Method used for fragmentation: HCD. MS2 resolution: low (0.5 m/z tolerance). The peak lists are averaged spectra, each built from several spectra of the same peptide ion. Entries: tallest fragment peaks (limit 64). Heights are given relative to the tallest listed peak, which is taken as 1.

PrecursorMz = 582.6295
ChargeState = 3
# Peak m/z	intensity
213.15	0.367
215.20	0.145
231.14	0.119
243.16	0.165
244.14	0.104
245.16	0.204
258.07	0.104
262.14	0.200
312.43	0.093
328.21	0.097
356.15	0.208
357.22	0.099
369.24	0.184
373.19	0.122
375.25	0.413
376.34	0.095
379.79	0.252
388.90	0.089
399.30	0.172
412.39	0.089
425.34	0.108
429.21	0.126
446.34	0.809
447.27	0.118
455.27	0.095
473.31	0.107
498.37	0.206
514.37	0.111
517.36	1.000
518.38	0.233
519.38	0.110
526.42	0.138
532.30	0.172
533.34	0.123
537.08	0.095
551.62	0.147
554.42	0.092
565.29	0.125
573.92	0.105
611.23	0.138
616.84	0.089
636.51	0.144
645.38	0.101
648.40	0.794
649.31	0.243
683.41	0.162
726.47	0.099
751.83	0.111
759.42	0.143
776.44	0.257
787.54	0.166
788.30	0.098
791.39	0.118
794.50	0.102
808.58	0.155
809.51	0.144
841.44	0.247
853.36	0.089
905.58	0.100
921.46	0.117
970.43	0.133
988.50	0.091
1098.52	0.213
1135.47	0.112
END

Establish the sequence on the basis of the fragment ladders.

From precursor m/z 582.6295 and charge 3+, the neutral mass comes to 1744.867 Da.

The y ladder begins at 19.018 (water plus a proton) and is read from the C-terminus:
y2 262.14: +243.12 = a gap consistent with D + K/Q, or E + N, or G + W, or R + S
y3 375.25: +113.11 = L/I
y4 446.34: +71.09 = A
y5 517.36: +71.02 = A
y6 648.40: +131.04 = M
y7 776.44: +128.04 = K/Q
y8 905.58: +129.14 = E
y10 1135.47: +229.89 = a gap consistent with D + D, or E + T, or M + V
Remainder from the last y ion to MH+: 610.40 = an unresolved gap

b series, read from the N-terminus, starting from a proton (1.007):
b2 213.15: +212.14 = a gap consistent with D + P, or L/I + V
b ion 369.24: +156.09 = a gap consistent with R, or G + V
b ion 498.37: +129.13 = E
b ion 726.47: +228.10 = a gap consistent with D + L/I, or E + V, or M + P, or N + N
b ion 841.44: +114.97 = D
b ion 970.43: +128.99 = E
b ion 1098.52: +128.09 = K/Q

Joining the ladders at b 498.37 and y 1135.47: 113.04 = L/I
Joining the ladders at b 726.47 and y 1135.47: 115.06 = D

That gives <gap 212.14><gap 156.09>ELDDE(K/Q)MAAL<gap 243.12>; these steps do not settle the rest. L = Leu or Ile.

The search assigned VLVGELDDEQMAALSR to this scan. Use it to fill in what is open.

The gap of 212.14 is VL, calculated 212.152.
The gap of 156.09 is VG, calculated 156.090.
The gap of 243.12 is SR, calculated 243.133.
Peptide mass: 1744.867 Da (calculated).

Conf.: confident, 99%
Annotation: 262.14 is y2 +SR; 375.25 is y3 +L; 446.34 is y4 +A; 517.36 is y5 +A; 648.40 is y6 +M; 776.44 is y7 +Q; 388.90 is y7²⁺; 905.58 is y8 +E; 1135.47 is y10 +DD; 213.15 is b2 +VL; 369.24 is b4 +VG; 498.37 is b5 +E; 726.47 is b7 +LD; 841.44 is b8 +D; 970.43 is b9 +E; 1098.52 is b10 +Q; 245.16 is y2-NH3; 759.42 is y7-NH3; 412.39 is b8-H2O²⁺; 376.34 is y3 13C; 447.27 is y4 13C; 518.38 is y5 13C; 649.31 is y6 13C